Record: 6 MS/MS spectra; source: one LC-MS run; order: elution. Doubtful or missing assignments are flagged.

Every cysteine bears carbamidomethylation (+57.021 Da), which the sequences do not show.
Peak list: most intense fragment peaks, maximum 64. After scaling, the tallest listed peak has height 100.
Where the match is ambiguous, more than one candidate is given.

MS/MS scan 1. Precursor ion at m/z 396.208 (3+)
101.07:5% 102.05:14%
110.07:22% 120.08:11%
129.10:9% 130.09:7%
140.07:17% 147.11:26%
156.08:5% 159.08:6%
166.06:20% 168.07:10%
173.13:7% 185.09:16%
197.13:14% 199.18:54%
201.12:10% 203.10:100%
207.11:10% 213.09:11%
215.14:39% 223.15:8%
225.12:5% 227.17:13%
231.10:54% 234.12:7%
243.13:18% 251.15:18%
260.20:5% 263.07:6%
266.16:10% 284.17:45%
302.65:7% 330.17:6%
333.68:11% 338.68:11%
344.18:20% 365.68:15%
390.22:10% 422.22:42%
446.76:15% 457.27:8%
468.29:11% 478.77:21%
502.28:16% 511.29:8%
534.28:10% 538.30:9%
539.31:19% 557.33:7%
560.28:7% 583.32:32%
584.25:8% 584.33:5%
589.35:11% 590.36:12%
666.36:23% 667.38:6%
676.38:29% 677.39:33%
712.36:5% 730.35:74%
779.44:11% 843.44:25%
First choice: TELIM(ox)DAIHK, probability 0.99
Chemical formula: C51H87N13O17S
Cleavages seen: 7 of 9
Precursor neutral mass: 1185.602 Da
Fragment ions:
101.07:5% [unknown] 102.05:14% [immonium E]
110.07:22% [immonium H] 120.08:11% [unknown]
129.10:9% [y1-H2O] 130.09:7% [y1-NH3]
140.07:17% [unknown] 147.11:26% [y1]
156.08:5% [unknown] 159.08:6% [unknown]
166.06:20% [unknown] 168.07:10% [unknown]
173.13:7% [unknown] 185.09:16% [unknown]
197.13:14% [unknown] 199.18:54% [LI-CO internal]
201.12:10% [unknown] 203.10:100% [a2]
207.11:10% [unknown] 213.09:11% [b2-H2O]
215.14:39% [EL-CO internal] 223.15:8% [IH-CO internal]
225.12:5% [EL-H2O internal] 227.17:13% [LI internal]
231.10:54% [b2] 234.12:7% [unknown]
243.13:18% [EL internal] 251.15:18% [IH internal]
260.20:5% [unknown] 263.07:6% [M(ox)D internal]
266.16:10% [y2-H2O] 284.17:45% [y2]
302.65:7% [unknown] 330.17:6% [unknown]
333.68:11% [y6-CH4SO++] 338.68:11% [unknown]
344.18:20% [b3] 365.68:15% [y6++]
390.22:10% [y7-CH4SO++] 422.22:42% [y7++]
446.76:15% [y8-CH4SO++] 457.27:8% [b4]
468.29:11% [y4] 478.77:21% [y8++]
502.28:16% [unknown] 511.29:8% [unknown]
534.28:10% [y9-H2O++] 538.30:9% [unknown]
539.31:19% [unknown] 557.33:7% [unknown]
560.28:7% [unknown] 583.32:32% [y5]
584.25:8% [unknown] 584.33:5% [unknown]
589.35:11% [unknown] 590.36:12% [unknown]
666.36:23% [y6-CH4SO] 667.38:6% [unknown]
676.38:29% [unknown] 677.39:33% [unknown]
712.36:5% [unknown] 730.35:74% [y6]
779.44:11% [y7-CH4SO] 843.44:25% [y7]

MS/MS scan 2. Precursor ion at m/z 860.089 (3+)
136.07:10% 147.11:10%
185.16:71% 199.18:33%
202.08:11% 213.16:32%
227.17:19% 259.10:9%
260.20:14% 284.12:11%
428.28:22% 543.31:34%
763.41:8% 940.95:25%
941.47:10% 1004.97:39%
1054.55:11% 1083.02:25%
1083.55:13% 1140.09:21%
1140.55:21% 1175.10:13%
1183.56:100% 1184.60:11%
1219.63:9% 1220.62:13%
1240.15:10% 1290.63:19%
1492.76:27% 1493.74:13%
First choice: VLSNGVQFSRISPDGEEGYPGELK, probability 0.90
Chemical formula: C113H176N30O39
Cleavages seen: 7 of 23
Precursor neutral mass: 2577.245 Da
Fragment ions:
136.07:10% [immonium Y] 147.11:10% [y1]
185.16:71% [a2] 199.18:33% [unknown]
202.08:11% [SN internal] 213.16:32% [b2]
227.17:19% [unknown] 259.10:9% [SNG internal]
260.20:14% [y2] 284.12:11% [PGE internal]
428.28:22% [unknown] 543.31:34% [y5]
763.41:8% [unknown] 940.95:25% [y17++]
941.47:10% [unknown] 1004.97:39% [y18++]
1054.55:11% [unknown] 1083.02:25% [y20++]
1083.55:13% [unknown] 1140.09:21% [unknown]
1140.55:21% [unknown] 1175.10:13% [unknown]
1183.56:100% [y22++] 1184.60:11% [unknown]
1219.63:9% [unknown] 1220.62:13% [unknown]
1240.15:10% [unknown] 1290.63:19% [unknown]
1492.76:27% [unknown] 1493.74:13% [unknown]

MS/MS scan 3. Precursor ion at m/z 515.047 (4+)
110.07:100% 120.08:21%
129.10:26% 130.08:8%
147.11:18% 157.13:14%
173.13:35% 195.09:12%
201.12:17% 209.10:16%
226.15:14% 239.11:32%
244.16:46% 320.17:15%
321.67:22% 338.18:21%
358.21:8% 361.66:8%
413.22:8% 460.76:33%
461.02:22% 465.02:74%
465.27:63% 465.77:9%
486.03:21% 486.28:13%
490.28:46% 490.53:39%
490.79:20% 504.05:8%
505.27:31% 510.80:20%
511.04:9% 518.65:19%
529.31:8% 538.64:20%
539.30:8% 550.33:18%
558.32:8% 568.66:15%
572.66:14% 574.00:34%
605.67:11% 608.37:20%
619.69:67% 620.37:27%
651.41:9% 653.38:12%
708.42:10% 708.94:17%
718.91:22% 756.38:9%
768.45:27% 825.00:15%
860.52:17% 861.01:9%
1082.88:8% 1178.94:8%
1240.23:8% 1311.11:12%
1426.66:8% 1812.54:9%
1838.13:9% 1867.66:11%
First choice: VTHALVNIRAIINHFNPK, probability 0.99
Chemical formula: C94H153N29O23
Cleavages seen: 12 of 17
Precursor neutral mass: 2056.159 Da
Fragment ions:
110.07:100% [immonium H] 120.08:21% [immonium F]
129.10:26% [y1-H2O] 130.08:8% [y1-NH3]
147.11:18% [y1] 157.13:14% [unknown]
173.13:35% [a2] 195.09:12% [unknown]
201.12:17% [b2] 209.10:16% [HA internal]
226.15:14% [y2-H2O] 239.11:32% [TH internal]
244.16:46% [y2] 320.17:15% [b3-H2O]
321.67:22% [y5++] 338.18:21% [b3]
358.21:8% [y3] 361.66:8% [unknown]
413.22:8% [unknown] 460.76:33% [unknown]
461.02:22% [unknown] 465.02:74% [y16++++]
465.27:63% [y16++++ iso1] 465.77:9% [unknown]
486.03:21% [unknown] 486.28:13% [unknown]
490.28:46% [y17++++] 490.53:39% [y17++++ iso1]
490.79:20% [unknown] 504.05:8% [unknown]
505.27:31% [y4] 510.80:20% [p-NH3++++]
511.04:9% [p-NH3++++ iso1] 518.65:19% [unknown]
529.31:8% [unknown] 538.64:20% [unknown]
539.30:8% [unknown] 550.33:18% [y14+++]
558.32:8% [unknown] 568.66:15% [unknown]
572.66:14% [unknown] 574.00:34% [y15+++]
605.67:11% [unknown] 608.37:20% [unknown]
619.69:67% [y16+++] 620.37:27% [unknown]
651.41:9% [b12++] 653.38:12% [y17+++]
708.42:10% [b13++] 708.94:17% [unknown]
718.91:22% [y12++] 756.38:9% [y6]
768.45:27% [y13++] 825.00:15% [y14++]
860.52:17% [y15++] 861.01:9% [unknown]
1082.88:8% [unknown] 1178.94:8% [unknown]
1240.23:8% [unknown] 1311.11:12% [unknown]
1426.66:8% [unknown] 1812.54:9% [unknown]
1838.13:9% [unknown] 1867.66:11% [unknown]

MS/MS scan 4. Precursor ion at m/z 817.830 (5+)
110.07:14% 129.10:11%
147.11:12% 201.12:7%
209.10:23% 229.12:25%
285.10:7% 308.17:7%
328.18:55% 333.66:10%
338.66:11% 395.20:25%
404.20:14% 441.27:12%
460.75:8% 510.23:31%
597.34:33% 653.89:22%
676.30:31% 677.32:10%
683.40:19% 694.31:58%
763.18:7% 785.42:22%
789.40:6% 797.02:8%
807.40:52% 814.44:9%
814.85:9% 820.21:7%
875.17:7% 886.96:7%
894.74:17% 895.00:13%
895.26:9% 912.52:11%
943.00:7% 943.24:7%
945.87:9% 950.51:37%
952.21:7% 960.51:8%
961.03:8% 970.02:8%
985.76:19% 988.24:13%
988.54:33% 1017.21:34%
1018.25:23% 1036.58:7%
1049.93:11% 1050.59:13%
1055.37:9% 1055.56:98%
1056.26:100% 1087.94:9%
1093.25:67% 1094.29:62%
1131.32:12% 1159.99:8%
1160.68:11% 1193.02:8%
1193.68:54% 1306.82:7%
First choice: HAVSDPSILDSLDLN(deam)EDEREVLINNINRRLTPQAVK, probability 0.20 or HAVSDPSILDSLDLNEDEREVLINNINRRLTPQAVK isolated at M+1, probability 0.10 or HAVSDPSILDSLDLNEDEREVLINN(deam)INRRLTPQAVK, probability 0.10 or HAVSDPSILDSLDLNEDEREVLINNIN(deam)RRLTPQAVK, probability 0.10
Precursor neutral mass: 4084.114 Da
Fragment ions (top candidate):
110.07:14% [immonium H] 129.10:11% [y1-H2O]
147.11:12% [y1] 201.12:7% [unknown]
209.10:23% [b2] 229.12:25% [unknown]
285.10:7% [unknown] 308.17:7% [b3]
328.18:55% [unknown] 333.66:10% [unknown]
338.66:11% [b7-H2O++] 395.20:25% [b8-H2O++]
404.20:14% [b8++] 441.27:12% [unknown]
460.75:8% [b9++] 510.23:31% [b5]
597.34:33% [unknown] 653.89:22% [unknown]
676.30:31% [b7-H2O] 677.32:10% [unknown]
683.40:19% [unknown] 694.31:58% [b7]
763.18:7% [unknown] 785.42:22% [unknown]
789.40:6% [unknown] 797.02:8% [unknown]
807.40:52% [b8] 814.44:9% [unknown]
814.85:9% [unknown] 820.21:7% [unknown]
875.17:7% [unknown] 886.96:7% [unknown]
894.74:17% [unknown] 895.00:13% [unknown]
895.26:9% [unknown] 912.52:11% [unknown]
943.00:7% [unknown] 943.24:7% [unknown]
945.87:9% [unknown] 950.51:37% [unknown]
952.21:7% [unknown] 960.51:8% [unknown]
961.03:8% [unknown] 970.02:8% [unknown]
985.76:19% [unknown] 988.24:13% [unknown]
988.54:33% [y25+++] 1017.21:34% [unknown]
1018.25:23% [unknown] 1036.58:7% [unknown]
1049.93:11% [unknown] 1050.59:13% [unknown]
1055.37:9% [unknown] 1055.56:98% [unknown]
1056.26:100% [unknown] 1087.94:9% [unknown]
1093.25:67% [unknown] 1094.29:62% [unknown]
1131.32:12% [unknown] 1159.99:8% [unknown]
1160.68:11% [unknown] 1193.02:8% [unknown]
1193.68:54% [unknown] 1306.82:7% [unknown]

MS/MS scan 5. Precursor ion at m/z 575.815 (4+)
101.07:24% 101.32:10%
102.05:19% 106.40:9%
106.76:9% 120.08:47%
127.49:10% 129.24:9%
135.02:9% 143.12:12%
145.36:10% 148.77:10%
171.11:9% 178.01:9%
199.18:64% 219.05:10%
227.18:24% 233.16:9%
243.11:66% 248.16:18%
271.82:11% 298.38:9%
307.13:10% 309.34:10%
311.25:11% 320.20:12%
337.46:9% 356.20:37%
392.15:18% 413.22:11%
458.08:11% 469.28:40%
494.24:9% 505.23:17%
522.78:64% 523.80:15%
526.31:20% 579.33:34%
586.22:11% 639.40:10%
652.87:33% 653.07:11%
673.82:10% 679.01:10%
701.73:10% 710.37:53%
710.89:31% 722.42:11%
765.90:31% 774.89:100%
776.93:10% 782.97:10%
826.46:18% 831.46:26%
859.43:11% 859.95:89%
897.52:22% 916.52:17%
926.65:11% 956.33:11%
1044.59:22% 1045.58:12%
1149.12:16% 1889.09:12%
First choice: LLGGQIGLEDFIFAHVRGETK, probability 0.99
Chemical formula: C105H166N28O30
Cleavages seen: 10 of 20
Precursor neutral mass: 2299.231 Da
Fragment ions:
101.07:24% [immonium Q] 101.32:10% [unknown]
102.05:19% [immonium E] 106.40:9% [unknown]
106.76:9% [unknown] 120.08:47% [immonium F]
127.49:10% [unknown] 129.24:9% [unknown]
135.02:9% [unknown] 143.12:12% [LG-CO internal]
145.36:10% [unknown] 148.77:10% [unknown]
171.11:9% [LG internal] 178.01:9% [unknown]
199.18:64% [a2] 219.05:10% [unknown]
227.18:24% [b2] 233.16:9% [unknown]
243.11:66% [GGQ internal] 248.16:18% [y2]
271.82:11% [unknown] 298.38:9% [unknown]
307.13:10% [unknown] 309.34:10% [unknown]
311.25:11% [unknown] 320.20:12% [unknown]
337.46:9% [unknown] 356.20:37% [LGGQ internal]
392.15:18% [EDF internal] 413.22:11% [unknown]
458.08:11% [unknown] 469.28:40% [b5]
494.24:9% [unknown] 505.23:17% [LEDF internal]
522.78:64% [y9++] 523.80:15% [unknown]
526.31:20% [unknown] 579.33:34% [y10++]
586.22:11% [unknown] 639.40:10% [unknown]
652.87:33% [y11++] 653.07:11% [unknown]
673.82:10% [unknown] 679.01:10% [unknown]
701.73:10% [unknown] 710.37:53% [y12++]
710.89:31% [unknown] 722.42:11% [unknown]
765.90:31% [y13-H2O++] 774.89:100% [y13++]
776.93:10% [unknown] 782.97:10% [unknown]
826.46:18% [y7] 831.46:26% [unknown]
859.43:11% [unknown] 859.95:89% [y15++]
897.52:22% [unknown] 916.52:17% [unknown]
926.65:11% [unknown] 956.33:11% [unknown]
1044.59:22% [unknown] 1045.58:12% [unknown]
1149.12:16% [unknown] 1889.09:12% [unknown]

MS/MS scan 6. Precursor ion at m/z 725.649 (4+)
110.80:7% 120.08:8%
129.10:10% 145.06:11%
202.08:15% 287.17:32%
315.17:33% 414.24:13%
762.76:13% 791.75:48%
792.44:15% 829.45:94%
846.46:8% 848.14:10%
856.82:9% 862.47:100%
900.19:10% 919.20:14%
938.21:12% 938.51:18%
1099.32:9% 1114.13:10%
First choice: SGGIVISPFRLEELTNRLASLQQENK, probability 0.60
Precursor neutral mass: 2898.567 Da
Fragment ions:
110.80:7% [unknown] 120.08:8% [immonium F]
129.10:10% [y1-H2O] 145.06:11% [b2]
202.08:15% [b3] 287.17:32% [a4]
315.17:33% [b4] 414.24:13% [b5]
762.76:13% [unknown] 791.75:48% [y20+++]
792.44:15% [unknown] 829.45:94% [y21+++]
846.46:8% [unknown] 848.14:10% [unknown]
856.82:9% [unknown] 862.47:100% [y22+++]
900.19:10% [unknown] 919.20:14% [unknown]
938.21:12% [unknown] 938.51:18% [unknown]
1099.32:9% [unknown] 1114.13:10% [unknown]

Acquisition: The sample under study is from Homo sapiens. Proteins were cut into peptides with trypsin. Fragmentation used: HCD.